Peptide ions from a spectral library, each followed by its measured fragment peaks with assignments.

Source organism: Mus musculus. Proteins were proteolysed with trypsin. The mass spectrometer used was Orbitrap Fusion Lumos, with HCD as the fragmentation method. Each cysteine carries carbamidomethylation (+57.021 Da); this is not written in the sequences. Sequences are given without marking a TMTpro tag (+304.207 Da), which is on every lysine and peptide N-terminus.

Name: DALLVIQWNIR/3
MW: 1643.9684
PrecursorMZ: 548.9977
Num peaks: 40
159.0917 5 imm W
175.1190 14 y1
178.2624 5
185.1649 8 LV-CO internal
213.1599 4 LV internal
230.1705 6
242.1501 7 IQ internal
288.2032 5 y2
301.1297 4 WN internal
305.2146 9 cleaved tag
323.2251 5
349.6903 7
385.2193 5 y3-NH3
388.2881 6
389.2914 9
402.2462 12 y3
418.2988 5
420.2419 13 b1
451.3205 6
452.3234 11
462.3082 5
463.2837 4 a2
491.2788 41 b2
521.3448 5
571.2993 4 y4-NH3
576.3682 12 a3
588.3259 46 y4
603.3614 5
604.3633 100 b3
689.4527 8 a4
698.3744 5
699.3586 13 y5-NH3
716.3846 56 y5
716.4457 5
717.4479 92 b4
788.5195 3 a5
816.5164 33 b5
829.4689 58 y6
928.5372 24 y7
1041.6189 4 y8
Est. probability: 99%

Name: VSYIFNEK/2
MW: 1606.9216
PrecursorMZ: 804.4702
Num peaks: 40
178.2564 14
230.1708 58
232.1772 16
245.0775 34
273.0724 17
305.2150 65 cleaved tag
356.1087 10
374.1208 19
376.2885 56 a1
388.2888 19
402.1154 35
404.2836 100 b1
418.2985 15
451.3209 69 y1
491.3159 55 b2
531.1572 10
580.3642 32 y2
626.3837 28 a3
636.3687 23 b3-H2O
654.3802 87 b3
693.4325 12
694.4056 49 y3
739.4695 16 a4
767.4642 79 b4
795.9584 11 p-NH3 2+
841.4761 80 y4
914.5319 40 b5
954.5606 29 y5
1028.5750 23 b6
1117.6248 17 y6
1157.6194 28 b7
1204.6562 49 y7
1303.7299 15
1378.7751 15
1435.7980 12
1447.7975 50
1449.8016 29
1450.8088 29
1451.8127 39
1453.8138 64
Est. probability: 99%

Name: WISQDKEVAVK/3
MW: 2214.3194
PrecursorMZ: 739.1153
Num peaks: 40
175.1191 14
178.2580 11
230.1705 30
232.1776 11
305.2149 25 cleaved tag
335.1864 17
357.1808 100
392.7177 17
406.7153 49
442.2342 38
442.2738 17
451.3207 48 y1
463.2996 15 a1
491.2946 35 b1
506.7554 42
530.3049 30
550.3890 19 y2
604.3794 22 b2
621.4269 28 y3
641.4247 22 y6 2+
645.3322 25
669.3660 18
706.9051 22
713.3550 27
720.4954 15 y4
748.4257 22 b7 2+
758.4169 18
797.9594 18 b8 2+
806.4831 11 y9 2+
833.4823 17 b9 2+
863.0253 12 y10 2+
883.0129 11 b10 2+
886.4762 18
934.4979 24 b5
1012.5038 14
1015.5160 13
1028.1016 29
1072.5399 51
1185.6240 17
1907.0919 11
Est. probability: 99%

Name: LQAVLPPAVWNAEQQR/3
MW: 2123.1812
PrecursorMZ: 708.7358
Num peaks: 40
110.0714 50
120.0809 48
136.0758 21
159.0916 17 imm W
169.0972 16 PA internal
175.1190 25 y1
178.2605 31
230.1704 32
266.1500 17 PPA internal
288.2033 52
305.2145 31 cleaved tag
323.2254 76
365.2198 15 PPAV internal
388.2877 23
418.2994 29 b1
451.3203 62
546.3574 40 b2
579.3803 13
588.6652 45
597.9970 40
599.8014 14 y10 2+
617.3951 100 b3
648.3289 78 y11 2+
661.3854 25
715.3749 81
716.4642 96 b4
726.4499 19
745.3613 22 y6
784.4321 14
799.4540 13
827.9627 62
829.5472 63 b5
831.4909 23
896.4930 15
931.4384 46 y7
941.5422 34
1030.5050 18 y8
1101.5409 16 y9
1198.5969 57 y10
1295.6510 53 y11
Est. probability: 99%

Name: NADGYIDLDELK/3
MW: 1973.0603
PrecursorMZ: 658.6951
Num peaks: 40
110.0714 5
120.0809 4
136.0758 51 imm Y
178.2641 6
193.0973 3
197.1288 4
201.1235 18 ID-CO internal
217.0819 3 DE-CO internal
229.1185 25 ID internal
230.1705 11
245.0771 13 DE internal
303.1641 4
305.2149 10 cleaved tag
323.2253 8
331.6748 4
344.1455 8 DLD internal
358.1610 3 LDE internal
388.2875 4
390.2039 11
392.1815 3 YID internal
399.2101 3
413.2070 3
419.2575 11 b1
450.3178 3
451.3204 100 y1
457.2299 3 IDLD internal
490.2959 9 b2
564.4047 43 y2
605.3221 24 b3
662.3439 79 b4
675.4374 7 y3-H2O
693.4470 16 y3
797.4121 23 a5
807.3956 5 b5-H2O
808.4738 23 y4
825.4074 86 b5
910.4944 3 a6
938.4913 13 b6
1036.5997 5
1053.5187 35 b7
Est. probability: 99%

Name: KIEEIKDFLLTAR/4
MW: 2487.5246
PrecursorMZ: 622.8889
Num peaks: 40
175.1190 11 y1
178.2551 3
178.2652 5
230.1705 11
305.2148 4 cleaved tag
323.2250 4
369.2620 6 b1 2+
451.3200 7
548.3740 11
550.3881 4
554.8486 5 b4 2+
590.3743 15 b7 3+
639.3942 7 b8 3+
646.4105 4
677.0893 8 b9 3+
714.7830 3 b10 3+
720.4412 19 y6
753.7956 8
771.8026 4
772.4695 9
776.4739 4
776.8049 22
777.8086 48
778.1424 100
787.1411 6
806.4936 3
806.9924 4
816.9382 3
819.9757 3 y11 2+
835.4613 5 y7
857.9500 9
876.5176 4 y12 2+
1052.1305 5
1079.1323 4
1084.6334 12
1087.1462 7
1087.6470 21
1088.6490 31
1090.6515 17
1102.6471 5
Est. probability: 99%